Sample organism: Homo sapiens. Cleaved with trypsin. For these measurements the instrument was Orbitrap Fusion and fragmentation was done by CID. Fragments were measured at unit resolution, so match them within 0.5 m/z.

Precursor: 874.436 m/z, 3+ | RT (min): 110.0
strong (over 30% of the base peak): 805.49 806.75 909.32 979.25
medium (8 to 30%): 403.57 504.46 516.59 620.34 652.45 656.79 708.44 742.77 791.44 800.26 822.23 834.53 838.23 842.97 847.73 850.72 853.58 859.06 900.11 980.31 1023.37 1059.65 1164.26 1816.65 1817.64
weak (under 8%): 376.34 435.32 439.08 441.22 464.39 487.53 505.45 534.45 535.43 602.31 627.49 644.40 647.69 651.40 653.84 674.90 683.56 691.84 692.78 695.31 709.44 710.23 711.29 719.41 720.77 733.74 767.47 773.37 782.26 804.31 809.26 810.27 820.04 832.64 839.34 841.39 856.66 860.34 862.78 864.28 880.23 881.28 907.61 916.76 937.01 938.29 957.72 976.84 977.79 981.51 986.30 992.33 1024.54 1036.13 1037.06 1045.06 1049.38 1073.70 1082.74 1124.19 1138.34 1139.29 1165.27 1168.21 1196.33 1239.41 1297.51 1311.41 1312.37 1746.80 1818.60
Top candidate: (+229.16)-YAAC(+57.02)NAVGQM(+15.99)ATDFAPGFQK(+229.16) (confidence 0.99)
Modifications: a TMT 6/10/11-plex tag on the N-terminus, carbamidomethylation on C4, oxidation on M10 and a TMT 6/10/11-plex tag on K20; Share of listed intensity explained: 55%; Organism: Homo sapiens; Neutral mass: 2620.286 Da
Annotated peaks: 403.57 = y5++; 504.46 = y2+; 620.34 = y9++; 651.40 = y3+; 656.79 = b10++; 691.84 = b11++; 695.31 = b4+; 708.44 = y4+; 709.44 = y4+ isotope; 742.77 = b12++; 800.26 = b13++; 805.49 = y5+; 809.26 = b5+; 810.27 = b5+ isotope; 822.23 = y13++; 880.23 = b6+; 881.28 = b6+ isotope; 909.32 = b15++; 979.25 = b7+; 980.31 = b7+ isotope; 1023.37 = y7+; 1024.54 = y7+ isotope; 1059.65 = b18++; 1138.34 = y8+; 1139.29 = y8+ isotope; 1164.26 = b9+; 1165.27 = b9+ isotope; 1239.41 = y9+; 1311.41 = b10+; 1312.37 = b10+ isotope; 1816.65 = b15+; 1817.64 = b15+ isotope